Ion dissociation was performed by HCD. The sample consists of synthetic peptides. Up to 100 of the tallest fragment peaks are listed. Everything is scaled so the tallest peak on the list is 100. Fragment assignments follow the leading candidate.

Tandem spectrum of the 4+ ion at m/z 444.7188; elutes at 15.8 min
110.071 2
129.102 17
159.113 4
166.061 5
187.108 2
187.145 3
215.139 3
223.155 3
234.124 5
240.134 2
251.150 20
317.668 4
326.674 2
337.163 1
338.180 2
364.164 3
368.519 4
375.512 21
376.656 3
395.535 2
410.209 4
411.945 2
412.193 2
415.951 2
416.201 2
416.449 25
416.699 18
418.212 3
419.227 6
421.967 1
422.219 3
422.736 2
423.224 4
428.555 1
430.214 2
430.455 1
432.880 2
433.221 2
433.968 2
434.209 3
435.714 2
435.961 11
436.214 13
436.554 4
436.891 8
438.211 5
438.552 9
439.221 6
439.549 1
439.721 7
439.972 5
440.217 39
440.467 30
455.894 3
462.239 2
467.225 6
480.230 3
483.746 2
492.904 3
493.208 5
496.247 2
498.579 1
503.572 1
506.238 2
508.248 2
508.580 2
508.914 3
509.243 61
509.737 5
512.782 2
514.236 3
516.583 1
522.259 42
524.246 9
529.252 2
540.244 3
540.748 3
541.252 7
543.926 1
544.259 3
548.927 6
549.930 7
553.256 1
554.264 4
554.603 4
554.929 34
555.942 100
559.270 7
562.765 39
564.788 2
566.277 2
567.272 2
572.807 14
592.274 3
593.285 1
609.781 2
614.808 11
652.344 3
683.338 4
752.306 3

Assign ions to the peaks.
[(364.164, "y3"), (493.208, "y4"), (592.274, "y5"), (752.306, "y6"), (376.656, "y6²⁺"), (514.236, "y8²⁺"), (562.765, "y9²⁺"), (375.512, "y9³⁺"), (418.212, "y10³⁺"), (480.230, "y12³⁺"), (509.243, "y13³⁺"), (554.929, "y14³⁺"), (416.449, "y14⁴⁺"), (251.150, "b2"), (338.180, "b3"), (524.246, "b5"), (652.344, "b6"), (326.674, "b6²⁺"), (512.782, "b9²⁺"), (395.535, "b10³⁺"), (428.555, "b11³⁺"), (543.926, "b14³⁺"), (129.102, "y1-H2O"), (187.108, "y2-NH3"), (506.238, "b5-H2O"), (317.668, "b6-H2O²⁺"), (223.155, "a2"), (496.247, "a5"), (440.217, "p-H2O⁴⁺"), (440.467, "p-NH3⁴⁺"), (110.071, "immonium H"), (416.699, "y14⁴⁺ 13C"), (544.259, "b14³⁺ 13C")]

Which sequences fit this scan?
LHSGEKPFKC(+57.02)VEC(+57.02)GK
Certainty: 0.99